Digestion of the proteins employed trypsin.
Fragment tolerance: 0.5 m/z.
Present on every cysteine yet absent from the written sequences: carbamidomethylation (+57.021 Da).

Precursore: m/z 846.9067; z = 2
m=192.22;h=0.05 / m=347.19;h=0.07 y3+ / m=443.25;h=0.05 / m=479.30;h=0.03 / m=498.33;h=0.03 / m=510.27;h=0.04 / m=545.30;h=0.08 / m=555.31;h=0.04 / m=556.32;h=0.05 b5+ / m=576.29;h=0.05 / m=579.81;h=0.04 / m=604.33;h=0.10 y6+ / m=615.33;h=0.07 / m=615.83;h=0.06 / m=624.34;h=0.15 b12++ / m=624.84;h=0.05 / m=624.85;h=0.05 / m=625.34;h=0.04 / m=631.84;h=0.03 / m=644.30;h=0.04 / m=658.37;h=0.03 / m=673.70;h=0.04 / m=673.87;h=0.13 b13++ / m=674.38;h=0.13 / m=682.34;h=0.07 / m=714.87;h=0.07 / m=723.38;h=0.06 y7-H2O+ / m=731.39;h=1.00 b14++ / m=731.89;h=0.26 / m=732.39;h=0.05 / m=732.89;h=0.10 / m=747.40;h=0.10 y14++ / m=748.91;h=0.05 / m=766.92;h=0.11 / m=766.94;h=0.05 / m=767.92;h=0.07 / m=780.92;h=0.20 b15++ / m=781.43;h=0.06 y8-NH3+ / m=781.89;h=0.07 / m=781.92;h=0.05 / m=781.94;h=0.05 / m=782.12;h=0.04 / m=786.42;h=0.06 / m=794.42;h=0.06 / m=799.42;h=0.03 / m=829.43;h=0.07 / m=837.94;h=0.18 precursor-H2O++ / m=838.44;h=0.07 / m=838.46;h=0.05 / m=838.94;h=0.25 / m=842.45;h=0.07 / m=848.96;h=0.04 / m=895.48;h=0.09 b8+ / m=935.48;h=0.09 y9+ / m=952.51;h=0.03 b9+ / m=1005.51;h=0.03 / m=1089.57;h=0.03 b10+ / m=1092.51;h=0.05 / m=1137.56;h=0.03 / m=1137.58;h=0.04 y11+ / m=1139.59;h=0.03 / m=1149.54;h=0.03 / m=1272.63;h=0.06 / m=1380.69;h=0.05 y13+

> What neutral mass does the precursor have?
1691.799 Da, where the mass equals 2 times (m/z − 1.00728).

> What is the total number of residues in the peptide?
Residues: 16.

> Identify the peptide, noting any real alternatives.
AQIGWTTHGHSAVDVN
P(correct): 0.99

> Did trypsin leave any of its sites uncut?
Zero.

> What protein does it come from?
Repressible alkaline phosphatase (PHO8, P11491), residues 475 to 490.